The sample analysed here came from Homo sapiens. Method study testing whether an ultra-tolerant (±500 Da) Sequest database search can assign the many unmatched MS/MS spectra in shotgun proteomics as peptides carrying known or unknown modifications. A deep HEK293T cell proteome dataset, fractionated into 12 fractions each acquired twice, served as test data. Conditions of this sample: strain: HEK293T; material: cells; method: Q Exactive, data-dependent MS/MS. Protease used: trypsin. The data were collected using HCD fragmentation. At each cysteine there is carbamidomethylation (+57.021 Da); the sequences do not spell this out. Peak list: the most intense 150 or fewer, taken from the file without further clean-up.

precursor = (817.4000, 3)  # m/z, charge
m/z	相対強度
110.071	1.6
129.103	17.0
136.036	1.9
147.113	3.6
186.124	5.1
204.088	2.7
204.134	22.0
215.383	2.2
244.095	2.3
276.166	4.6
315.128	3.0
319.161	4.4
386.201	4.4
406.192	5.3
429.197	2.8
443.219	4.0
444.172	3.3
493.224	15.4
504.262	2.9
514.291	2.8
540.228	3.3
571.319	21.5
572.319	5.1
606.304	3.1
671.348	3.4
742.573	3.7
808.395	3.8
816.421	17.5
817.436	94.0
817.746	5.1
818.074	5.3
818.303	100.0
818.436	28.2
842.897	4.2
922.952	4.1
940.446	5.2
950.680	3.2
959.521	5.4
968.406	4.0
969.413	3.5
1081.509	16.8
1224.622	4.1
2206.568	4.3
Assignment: KGAEGKPPGHSSHVLCMAISSDGK [high]
PTMs: only the fixed ones
Chemical formula: C102H168N32O34S2
Calculated monoisotopic mass: 2449.1842 Da
Precursor mass error: -2.5 ppm
Backbone bonds with an ion: 14 of 23
Source protein: U3 small nucleolar RNA-interacting protein 2 (RRP9, O43818)
Species: Homo sapiens
Observed mass: 2449.178 Da
Stretches of unproven order: K1-G2, A3-E4, P7-H10, S11-V14, M17-A18
Identified fragments: 147.11 y_1+; 204.13 y_2+; 319.16 y_3+; 406.19 y_4+; 493.22 y_5+; 606.30 y_6+; 808.40 y_8+; 968.41 y_9+; 1081.51 y_10+; 940.45 y_18++; 186.12 b_2+; 386.20 b_4+; 443.22 b_5+; 571.32 b_6+; 959.52 b_10+; 922.95 b_18++; 129.10 y_1-H2O+; 315.13 int GAEG; 110.07 imm(H); 572.32 b_6+ isotope; 969.41 y_9+ isotope